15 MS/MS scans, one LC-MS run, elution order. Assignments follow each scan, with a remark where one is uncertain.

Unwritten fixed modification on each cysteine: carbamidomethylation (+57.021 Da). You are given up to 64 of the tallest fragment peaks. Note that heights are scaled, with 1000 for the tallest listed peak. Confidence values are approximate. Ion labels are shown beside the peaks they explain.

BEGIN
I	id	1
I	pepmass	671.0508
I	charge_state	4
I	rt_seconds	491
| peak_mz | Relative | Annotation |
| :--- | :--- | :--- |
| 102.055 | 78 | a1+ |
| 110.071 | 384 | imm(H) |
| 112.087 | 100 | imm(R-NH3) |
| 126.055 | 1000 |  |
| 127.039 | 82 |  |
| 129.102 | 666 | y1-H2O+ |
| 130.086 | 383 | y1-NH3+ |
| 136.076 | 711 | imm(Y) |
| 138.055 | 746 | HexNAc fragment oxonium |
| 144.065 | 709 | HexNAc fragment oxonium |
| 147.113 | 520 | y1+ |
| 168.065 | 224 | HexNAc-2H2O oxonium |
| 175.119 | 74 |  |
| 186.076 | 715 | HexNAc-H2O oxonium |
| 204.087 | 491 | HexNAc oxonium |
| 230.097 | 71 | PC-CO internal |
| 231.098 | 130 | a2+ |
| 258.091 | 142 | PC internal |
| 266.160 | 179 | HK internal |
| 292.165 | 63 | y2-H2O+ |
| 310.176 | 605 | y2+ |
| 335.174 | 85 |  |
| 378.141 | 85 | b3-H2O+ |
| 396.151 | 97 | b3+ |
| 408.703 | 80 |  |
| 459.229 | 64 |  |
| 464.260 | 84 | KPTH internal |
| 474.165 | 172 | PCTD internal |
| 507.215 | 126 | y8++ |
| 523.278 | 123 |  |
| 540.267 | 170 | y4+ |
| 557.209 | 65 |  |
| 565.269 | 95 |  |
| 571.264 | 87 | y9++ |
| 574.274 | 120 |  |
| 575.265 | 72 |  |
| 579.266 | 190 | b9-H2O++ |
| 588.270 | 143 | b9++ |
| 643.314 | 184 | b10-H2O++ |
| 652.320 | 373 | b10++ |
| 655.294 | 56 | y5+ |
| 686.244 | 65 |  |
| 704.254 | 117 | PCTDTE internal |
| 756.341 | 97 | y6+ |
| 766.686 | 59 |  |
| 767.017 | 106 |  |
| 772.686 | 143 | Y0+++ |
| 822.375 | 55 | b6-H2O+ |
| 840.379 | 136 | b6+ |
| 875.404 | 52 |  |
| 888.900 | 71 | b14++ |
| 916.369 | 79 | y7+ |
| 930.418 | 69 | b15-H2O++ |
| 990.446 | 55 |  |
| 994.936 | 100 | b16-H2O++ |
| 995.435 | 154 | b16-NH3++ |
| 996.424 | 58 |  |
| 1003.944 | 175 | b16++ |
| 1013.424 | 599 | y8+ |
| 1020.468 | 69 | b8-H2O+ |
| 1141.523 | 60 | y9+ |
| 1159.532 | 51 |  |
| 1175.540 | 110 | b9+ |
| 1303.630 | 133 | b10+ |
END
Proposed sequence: EEHCRKPTHKPCTDTEYK and O-linked sugar of composition HexNAc1Hex1 (+365.132 Da), position not fixed by the fragments
Posterior probability: 90%
Runners-up: none

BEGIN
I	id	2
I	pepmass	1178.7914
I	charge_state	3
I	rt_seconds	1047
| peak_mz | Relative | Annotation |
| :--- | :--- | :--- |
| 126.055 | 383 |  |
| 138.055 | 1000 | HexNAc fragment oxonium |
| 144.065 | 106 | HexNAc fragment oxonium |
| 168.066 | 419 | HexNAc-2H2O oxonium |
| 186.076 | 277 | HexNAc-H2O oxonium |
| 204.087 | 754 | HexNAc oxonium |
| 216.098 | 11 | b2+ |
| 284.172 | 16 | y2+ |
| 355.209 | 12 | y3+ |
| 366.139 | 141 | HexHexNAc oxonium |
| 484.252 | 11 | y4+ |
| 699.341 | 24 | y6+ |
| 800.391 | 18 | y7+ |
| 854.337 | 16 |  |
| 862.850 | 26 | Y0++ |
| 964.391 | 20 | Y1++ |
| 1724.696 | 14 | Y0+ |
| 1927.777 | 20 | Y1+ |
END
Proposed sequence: TNSCCSTNTSQEAHK with an N-glycan of about 1810 Da, composition not settled
Posterior probability: 90%
Runners-up: none

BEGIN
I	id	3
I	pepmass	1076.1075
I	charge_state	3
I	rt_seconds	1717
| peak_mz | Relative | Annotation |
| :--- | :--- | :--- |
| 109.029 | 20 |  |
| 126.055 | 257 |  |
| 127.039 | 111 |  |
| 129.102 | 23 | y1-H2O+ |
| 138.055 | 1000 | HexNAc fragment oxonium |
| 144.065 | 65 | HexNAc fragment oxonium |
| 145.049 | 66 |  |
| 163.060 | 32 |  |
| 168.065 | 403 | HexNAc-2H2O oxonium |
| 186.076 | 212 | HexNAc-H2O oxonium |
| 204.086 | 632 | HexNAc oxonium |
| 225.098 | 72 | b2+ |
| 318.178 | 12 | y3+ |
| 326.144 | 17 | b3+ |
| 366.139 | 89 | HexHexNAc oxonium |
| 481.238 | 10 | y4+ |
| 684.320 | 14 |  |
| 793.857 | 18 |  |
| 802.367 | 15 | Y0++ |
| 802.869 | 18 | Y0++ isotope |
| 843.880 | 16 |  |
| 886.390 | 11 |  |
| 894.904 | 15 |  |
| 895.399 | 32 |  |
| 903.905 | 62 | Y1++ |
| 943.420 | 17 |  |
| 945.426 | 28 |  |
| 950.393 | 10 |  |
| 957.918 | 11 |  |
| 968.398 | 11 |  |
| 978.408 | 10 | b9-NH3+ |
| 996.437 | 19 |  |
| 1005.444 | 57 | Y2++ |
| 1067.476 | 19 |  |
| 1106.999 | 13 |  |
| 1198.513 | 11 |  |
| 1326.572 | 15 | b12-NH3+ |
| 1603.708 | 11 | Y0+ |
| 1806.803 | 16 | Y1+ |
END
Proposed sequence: SHTN(HexNAc4Hex5)TSHVMQYGNK
Posterior probability: 90%
Runners-up: none
Monoisotopic mass: 3225.3025 Da
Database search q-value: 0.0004
From protein: Legumain (Lgmn, O89017)
Position in protein: 262-275

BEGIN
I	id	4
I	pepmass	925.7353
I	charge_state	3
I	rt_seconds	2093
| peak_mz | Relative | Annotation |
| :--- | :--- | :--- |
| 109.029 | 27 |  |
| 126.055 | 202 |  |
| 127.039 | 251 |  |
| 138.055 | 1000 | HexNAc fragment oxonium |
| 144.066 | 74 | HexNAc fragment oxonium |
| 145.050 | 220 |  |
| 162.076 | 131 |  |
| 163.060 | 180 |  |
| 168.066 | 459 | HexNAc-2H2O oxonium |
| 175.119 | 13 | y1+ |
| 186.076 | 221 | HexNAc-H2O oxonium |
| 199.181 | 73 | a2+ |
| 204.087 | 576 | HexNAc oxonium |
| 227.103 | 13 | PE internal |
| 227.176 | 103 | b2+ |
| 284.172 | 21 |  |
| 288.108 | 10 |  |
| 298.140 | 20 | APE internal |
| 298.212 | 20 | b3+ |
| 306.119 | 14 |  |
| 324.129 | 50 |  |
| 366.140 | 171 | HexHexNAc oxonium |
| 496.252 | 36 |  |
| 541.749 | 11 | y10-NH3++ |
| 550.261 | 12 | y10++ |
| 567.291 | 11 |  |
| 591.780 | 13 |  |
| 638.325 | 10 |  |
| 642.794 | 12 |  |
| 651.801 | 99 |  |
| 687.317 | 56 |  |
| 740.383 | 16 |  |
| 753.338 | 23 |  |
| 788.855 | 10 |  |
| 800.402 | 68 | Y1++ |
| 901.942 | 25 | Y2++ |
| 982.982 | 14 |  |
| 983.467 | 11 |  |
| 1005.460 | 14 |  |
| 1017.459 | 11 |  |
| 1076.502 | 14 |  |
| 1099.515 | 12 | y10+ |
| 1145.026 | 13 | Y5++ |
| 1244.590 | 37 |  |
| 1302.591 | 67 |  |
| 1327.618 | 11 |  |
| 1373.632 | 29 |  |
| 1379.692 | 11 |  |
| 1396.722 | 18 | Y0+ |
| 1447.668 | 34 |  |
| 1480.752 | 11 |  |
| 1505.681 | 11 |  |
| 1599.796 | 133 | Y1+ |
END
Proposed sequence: ILAPEASHSN(HexNAc2Hex6)TTR
Posterior probability: 90%
Runners-up: none
Monoisotopic mass: 2774.1863 Da
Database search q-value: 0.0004
From protein: Epithelial sodium channel subunit beta (Scnn1b, Q9WU38)
Position in protein: 126-138

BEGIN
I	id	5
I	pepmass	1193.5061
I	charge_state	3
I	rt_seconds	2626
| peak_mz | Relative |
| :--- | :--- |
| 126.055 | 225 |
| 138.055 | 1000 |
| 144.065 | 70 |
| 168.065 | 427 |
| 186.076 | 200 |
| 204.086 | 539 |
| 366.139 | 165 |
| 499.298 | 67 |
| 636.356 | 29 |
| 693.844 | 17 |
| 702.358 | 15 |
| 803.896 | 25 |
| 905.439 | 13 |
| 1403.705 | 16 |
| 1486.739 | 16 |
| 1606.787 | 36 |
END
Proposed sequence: no peptide assigned

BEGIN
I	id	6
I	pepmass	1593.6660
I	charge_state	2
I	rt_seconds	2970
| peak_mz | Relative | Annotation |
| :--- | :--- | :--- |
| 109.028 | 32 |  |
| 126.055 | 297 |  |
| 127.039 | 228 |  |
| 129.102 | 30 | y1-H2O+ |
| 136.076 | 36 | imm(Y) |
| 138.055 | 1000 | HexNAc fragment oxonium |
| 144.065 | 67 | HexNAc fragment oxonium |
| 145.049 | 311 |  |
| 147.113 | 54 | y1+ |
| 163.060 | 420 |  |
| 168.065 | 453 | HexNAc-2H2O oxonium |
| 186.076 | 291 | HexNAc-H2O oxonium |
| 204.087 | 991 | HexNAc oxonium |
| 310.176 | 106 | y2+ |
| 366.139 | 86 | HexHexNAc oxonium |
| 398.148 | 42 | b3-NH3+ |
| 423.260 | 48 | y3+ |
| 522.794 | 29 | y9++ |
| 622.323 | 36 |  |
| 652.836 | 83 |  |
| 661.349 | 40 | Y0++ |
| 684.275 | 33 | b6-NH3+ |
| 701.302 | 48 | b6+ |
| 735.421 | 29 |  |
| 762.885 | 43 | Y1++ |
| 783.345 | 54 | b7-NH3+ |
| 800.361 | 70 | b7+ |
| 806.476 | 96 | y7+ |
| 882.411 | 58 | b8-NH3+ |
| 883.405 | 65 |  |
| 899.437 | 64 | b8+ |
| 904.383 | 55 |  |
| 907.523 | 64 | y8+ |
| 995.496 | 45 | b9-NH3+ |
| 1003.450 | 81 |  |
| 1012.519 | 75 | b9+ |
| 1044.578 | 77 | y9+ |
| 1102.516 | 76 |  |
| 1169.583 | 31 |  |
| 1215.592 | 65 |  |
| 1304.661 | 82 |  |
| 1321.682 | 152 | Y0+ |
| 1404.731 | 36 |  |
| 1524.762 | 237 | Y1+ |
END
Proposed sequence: YN(HexNAc2Hex9)HTGQVVIYK
Posterior probability: 90%
Runners-up: none
Monoisotopic mass: 3185.3168 Da
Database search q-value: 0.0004
From protein: Integrin alpha-1 (Itga1, Q3V3R4)
Position in protein: 458-468

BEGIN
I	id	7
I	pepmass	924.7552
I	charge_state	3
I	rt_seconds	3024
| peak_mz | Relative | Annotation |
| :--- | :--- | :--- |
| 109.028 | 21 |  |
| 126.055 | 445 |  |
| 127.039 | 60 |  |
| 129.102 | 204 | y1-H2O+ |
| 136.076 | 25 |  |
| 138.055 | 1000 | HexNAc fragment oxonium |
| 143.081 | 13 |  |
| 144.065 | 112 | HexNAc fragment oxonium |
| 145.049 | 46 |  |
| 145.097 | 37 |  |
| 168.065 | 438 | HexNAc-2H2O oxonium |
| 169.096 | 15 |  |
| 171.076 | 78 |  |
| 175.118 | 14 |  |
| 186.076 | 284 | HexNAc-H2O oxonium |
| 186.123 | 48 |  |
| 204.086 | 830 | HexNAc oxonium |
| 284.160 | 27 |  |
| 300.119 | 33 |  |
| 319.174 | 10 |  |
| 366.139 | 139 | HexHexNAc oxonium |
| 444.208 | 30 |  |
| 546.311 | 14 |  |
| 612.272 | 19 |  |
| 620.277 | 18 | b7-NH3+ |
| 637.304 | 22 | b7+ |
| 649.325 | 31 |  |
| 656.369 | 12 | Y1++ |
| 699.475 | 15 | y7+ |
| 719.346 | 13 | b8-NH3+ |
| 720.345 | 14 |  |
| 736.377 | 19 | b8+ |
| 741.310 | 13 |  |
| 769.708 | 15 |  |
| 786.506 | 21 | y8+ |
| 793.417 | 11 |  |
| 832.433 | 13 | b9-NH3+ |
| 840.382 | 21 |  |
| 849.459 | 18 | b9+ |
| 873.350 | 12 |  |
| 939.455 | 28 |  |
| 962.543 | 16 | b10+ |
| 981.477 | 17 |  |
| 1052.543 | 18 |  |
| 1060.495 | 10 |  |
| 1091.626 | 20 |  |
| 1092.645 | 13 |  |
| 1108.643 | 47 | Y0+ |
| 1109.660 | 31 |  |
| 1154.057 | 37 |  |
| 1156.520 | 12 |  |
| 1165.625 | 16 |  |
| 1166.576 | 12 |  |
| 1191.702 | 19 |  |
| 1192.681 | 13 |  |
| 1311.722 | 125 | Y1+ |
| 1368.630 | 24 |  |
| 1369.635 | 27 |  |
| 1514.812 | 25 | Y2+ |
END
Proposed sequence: AN(HexNAc5Hex4)HSGAVVLLK
Posterior probability: 90%
Runners-up: none
Monoisotopic mass: 2771.2482 Da
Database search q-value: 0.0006
From protein: Integrin alpha-6 (Itga6, Q61739)
Position in protein: 283-293

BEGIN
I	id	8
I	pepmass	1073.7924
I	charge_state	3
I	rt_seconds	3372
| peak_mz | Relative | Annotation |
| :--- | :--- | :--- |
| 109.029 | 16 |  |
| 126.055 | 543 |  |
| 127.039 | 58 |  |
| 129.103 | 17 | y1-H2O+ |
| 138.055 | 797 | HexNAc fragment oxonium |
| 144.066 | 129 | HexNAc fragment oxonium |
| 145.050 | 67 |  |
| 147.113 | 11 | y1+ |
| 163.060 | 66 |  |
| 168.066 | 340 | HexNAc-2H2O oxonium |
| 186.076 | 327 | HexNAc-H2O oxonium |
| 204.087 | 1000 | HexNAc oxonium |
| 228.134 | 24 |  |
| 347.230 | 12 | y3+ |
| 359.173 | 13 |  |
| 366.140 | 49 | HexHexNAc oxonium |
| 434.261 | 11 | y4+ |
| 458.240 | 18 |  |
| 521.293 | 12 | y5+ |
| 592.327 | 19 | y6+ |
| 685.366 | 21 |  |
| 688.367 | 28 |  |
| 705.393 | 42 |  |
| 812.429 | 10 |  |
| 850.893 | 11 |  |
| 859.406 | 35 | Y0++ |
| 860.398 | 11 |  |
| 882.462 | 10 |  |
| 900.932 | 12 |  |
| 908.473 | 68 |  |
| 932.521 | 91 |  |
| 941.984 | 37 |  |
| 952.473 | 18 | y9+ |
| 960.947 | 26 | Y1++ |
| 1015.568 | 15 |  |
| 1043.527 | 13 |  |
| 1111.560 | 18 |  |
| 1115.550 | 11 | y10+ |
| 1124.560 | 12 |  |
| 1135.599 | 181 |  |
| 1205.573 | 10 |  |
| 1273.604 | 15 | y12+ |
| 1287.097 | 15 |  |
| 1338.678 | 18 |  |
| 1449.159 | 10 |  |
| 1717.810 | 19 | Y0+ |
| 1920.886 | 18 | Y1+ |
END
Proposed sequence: KSDN(HexNAc5Hex3)GTYSCIASSSLK
Posterior probability: 90%
Runners-up: none
Monoisotopic mass: 3218.3542 Da
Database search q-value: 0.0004
From protein: Transmembrane and immunoglobulin domain-containing protein 1 (Tmigd1, Q9D7L8)
Position in protein: 186-201

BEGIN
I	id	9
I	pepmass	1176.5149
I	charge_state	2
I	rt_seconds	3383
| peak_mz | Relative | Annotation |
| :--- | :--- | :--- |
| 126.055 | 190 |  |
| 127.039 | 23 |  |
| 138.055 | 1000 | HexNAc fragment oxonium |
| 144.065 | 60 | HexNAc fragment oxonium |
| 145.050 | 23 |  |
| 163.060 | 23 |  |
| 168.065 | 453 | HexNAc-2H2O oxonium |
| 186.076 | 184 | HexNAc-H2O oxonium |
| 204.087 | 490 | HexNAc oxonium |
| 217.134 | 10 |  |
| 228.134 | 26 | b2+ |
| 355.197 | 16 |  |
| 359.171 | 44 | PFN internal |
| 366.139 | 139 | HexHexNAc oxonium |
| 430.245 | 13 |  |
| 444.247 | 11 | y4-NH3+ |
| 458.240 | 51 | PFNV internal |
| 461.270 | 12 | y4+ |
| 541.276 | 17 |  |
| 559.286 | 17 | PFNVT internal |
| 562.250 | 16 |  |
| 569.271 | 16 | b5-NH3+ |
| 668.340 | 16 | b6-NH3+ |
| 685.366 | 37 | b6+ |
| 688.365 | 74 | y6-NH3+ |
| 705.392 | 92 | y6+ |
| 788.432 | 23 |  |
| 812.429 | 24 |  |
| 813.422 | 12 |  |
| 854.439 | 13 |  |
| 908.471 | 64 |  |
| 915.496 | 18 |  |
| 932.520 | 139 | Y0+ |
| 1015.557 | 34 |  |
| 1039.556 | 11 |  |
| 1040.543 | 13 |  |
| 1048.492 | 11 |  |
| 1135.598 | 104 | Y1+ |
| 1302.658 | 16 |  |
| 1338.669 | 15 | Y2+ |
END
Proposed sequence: VQPFN(HexNAc3Hex5)VTK
Posterior probability: 90%
Runners-up: none
Monoisotopic mass: 2351.0150 Da
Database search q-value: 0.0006
From protein: Lysosome-associated membrane glycoprotein 2 (Lamp2, P17047)
Position in protein: 357-364

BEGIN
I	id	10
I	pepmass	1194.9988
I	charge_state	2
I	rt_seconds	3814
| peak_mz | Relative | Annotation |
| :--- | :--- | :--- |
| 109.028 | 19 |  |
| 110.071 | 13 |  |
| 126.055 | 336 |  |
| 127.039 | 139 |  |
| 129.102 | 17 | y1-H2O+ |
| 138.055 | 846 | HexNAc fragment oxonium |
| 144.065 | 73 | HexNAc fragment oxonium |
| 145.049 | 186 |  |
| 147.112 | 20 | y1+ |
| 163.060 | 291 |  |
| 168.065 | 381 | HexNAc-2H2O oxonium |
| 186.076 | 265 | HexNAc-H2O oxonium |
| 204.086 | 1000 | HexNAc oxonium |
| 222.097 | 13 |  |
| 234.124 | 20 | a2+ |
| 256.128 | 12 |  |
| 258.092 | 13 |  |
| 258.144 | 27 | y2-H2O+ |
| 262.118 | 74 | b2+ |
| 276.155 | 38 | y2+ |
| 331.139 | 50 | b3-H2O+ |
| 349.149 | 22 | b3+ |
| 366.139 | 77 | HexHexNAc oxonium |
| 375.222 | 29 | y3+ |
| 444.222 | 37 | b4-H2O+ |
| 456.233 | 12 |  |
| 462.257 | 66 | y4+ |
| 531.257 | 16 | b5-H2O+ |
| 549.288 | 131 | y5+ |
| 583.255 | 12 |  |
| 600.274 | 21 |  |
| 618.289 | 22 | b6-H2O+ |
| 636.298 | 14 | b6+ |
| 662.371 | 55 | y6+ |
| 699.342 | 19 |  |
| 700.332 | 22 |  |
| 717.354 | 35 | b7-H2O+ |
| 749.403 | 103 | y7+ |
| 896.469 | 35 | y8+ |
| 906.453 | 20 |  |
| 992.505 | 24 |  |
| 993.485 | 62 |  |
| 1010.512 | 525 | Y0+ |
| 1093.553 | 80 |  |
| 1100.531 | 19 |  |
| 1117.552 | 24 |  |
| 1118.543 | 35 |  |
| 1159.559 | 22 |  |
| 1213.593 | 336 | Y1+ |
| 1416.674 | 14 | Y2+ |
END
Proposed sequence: N(HexNAc2Hex6)FSLSSVEK
Posterior probability: 90%
Runners-up: none
Monoisotopic mass: 2387.9837 Da
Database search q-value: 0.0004
From protein: Ectonucleotide pyrophosphatase/phosphodiesterase family member 3 (Enpp3, Q6DYE8)
Position in protein: 236-244

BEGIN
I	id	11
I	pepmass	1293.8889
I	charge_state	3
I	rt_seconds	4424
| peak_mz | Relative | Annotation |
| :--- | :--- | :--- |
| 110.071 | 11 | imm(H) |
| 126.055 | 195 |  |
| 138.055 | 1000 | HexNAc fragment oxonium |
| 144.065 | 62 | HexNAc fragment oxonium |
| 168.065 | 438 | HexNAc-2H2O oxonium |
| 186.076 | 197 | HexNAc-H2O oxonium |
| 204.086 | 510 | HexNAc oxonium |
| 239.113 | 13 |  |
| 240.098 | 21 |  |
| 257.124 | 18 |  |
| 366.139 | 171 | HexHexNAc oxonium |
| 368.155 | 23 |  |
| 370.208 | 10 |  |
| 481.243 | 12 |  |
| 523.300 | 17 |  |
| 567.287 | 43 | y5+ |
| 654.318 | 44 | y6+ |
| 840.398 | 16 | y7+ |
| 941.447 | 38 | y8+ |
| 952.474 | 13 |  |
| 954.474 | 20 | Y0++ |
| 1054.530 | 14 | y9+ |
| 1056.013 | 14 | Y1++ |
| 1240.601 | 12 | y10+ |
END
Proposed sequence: IPNNTQWITWSPEGHK plus an N-glycan near 1972 Da; its composition is open
Posterior probability: 90%
Runners-up: none

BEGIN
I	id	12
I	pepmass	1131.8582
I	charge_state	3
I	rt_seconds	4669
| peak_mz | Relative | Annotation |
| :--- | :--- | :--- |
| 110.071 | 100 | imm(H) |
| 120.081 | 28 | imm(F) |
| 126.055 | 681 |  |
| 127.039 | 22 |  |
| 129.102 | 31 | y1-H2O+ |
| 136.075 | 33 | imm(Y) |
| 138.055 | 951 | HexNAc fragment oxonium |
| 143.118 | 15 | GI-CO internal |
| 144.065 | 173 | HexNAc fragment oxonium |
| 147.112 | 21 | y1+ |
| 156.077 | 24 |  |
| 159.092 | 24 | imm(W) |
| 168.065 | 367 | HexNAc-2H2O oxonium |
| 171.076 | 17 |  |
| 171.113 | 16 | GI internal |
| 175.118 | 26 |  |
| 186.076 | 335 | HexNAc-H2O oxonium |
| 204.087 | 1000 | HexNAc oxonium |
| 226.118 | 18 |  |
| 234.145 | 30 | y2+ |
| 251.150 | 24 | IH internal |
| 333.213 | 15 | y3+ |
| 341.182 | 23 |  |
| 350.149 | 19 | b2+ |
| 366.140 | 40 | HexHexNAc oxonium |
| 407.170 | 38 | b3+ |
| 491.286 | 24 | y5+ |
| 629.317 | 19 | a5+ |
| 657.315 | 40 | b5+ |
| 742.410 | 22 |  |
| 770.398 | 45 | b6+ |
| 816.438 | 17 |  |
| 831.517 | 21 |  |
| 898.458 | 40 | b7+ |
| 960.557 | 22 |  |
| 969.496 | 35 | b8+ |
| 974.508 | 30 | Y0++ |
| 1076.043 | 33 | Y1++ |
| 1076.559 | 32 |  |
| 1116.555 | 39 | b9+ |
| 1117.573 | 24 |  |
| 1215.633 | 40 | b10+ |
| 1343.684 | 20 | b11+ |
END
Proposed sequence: YWGIHLQAFVQNGTVSK, glycosylated (about 1445 Da of glycan, composition uncertain), taking the precursor as the M+1 isotope peak
Posterior probability: 90%
Runners-up: none

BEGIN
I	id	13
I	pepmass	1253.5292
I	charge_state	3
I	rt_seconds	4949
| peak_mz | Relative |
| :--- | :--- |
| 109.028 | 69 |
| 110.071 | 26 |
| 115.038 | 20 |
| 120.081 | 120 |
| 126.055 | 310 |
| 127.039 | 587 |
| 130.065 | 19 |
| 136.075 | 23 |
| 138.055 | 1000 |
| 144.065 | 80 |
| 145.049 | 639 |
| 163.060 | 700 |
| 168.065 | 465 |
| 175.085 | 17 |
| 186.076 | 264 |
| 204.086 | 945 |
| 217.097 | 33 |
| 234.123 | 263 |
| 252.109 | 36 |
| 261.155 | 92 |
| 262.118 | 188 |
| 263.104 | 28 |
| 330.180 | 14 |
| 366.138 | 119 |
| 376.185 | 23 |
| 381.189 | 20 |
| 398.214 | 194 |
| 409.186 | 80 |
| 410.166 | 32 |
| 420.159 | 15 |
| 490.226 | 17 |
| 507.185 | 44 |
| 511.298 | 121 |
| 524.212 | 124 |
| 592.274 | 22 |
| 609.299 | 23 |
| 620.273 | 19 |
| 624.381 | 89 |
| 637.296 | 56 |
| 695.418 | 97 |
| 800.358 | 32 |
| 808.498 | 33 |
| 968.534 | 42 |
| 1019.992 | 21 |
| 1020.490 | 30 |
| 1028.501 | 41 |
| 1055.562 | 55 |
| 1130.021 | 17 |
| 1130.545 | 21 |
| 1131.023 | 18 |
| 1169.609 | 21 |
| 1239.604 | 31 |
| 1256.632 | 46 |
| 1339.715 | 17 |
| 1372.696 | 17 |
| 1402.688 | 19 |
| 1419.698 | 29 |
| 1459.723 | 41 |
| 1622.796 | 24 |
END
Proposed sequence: no confident match

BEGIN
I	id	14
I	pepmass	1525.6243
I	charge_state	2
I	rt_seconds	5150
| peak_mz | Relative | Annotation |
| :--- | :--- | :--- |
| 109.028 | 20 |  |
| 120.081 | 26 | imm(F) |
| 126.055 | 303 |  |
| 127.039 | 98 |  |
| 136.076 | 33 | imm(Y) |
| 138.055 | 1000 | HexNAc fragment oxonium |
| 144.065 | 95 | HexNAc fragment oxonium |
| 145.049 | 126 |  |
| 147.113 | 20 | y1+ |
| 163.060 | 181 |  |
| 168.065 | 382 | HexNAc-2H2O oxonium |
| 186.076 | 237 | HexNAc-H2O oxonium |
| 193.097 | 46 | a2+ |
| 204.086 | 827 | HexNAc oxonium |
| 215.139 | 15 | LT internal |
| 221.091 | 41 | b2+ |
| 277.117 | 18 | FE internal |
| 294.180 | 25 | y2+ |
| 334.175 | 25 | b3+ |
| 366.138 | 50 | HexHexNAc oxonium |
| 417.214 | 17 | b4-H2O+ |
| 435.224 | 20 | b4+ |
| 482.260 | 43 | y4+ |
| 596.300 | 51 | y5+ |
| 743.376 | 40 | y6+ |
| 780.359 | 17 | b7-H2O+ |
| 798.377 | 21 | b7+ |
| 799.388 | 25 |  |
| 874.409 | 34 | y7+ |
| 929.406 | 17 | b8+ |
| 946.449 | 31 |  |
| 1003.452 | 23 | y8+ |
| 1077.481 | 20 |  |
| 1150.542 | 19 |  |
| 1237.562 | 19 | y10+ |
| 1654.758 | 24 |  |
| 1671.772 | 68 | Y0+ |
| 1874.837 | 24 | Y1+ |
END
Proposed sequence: GYLTSFEMFN(HexNAc2Hex6)STFK
Posterior probability: 90%
Runners-up: none
Monoisotopic mass: 3049.2407 Da
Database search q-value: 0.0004
From protein: Ectonucleoside triphosphate diphosphohydrolase 5 (Entpd5, Q9WUZ9)
Position in protein: 222-235

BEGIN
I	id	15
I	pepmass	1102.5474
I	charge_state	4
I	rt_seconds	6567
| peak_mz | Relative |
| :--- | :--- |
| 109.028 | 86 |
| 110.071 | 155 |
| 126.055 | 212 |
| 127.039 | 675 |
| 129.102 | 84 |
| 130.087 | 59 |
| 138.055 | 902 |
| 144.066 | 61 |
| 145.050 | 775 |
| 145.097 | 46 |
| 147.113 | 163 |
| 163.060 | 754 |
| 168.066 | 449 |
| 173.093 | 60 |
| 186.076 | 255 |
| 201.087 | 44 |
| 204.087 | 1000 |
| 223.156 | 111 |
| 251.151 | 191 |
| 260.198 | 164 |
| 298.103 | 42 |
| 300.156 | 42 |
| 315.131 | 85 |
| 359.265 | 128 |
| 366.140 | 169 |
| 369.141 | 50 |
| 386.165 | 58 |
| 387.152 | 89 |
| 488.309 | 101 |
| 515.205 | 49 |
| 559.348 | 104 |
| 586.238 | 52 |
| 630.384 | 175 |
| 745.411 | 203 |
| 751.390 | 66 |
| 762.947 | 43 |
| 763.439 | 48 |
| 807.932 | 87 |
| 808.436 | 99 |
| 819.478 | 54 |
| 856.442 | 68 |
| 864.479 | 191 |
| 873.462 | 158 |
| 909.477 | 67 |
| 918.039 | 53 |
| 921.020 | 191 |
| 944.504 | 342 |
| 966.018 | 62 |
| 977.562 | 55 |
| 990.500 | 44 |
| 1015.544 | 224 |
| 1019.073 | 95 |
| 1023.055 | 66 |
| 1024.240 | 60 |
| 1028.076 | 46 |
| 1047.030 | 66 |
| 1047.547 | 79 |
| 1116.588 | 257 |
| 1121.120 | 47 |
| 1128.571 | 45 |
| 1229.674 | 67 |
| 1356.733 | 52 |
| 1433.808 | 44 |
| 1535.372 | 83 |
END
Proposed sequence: no peptide assigned

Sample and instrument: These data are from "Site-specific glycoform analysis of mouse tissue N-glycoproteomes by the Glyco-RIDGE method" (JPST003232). The origin of the sample is Mus musculus. Conditions of this sample: material: kidney. Proteins were subjected to digestion with trypsin. Mass spectrometer: LTQ Orbitrap Velos.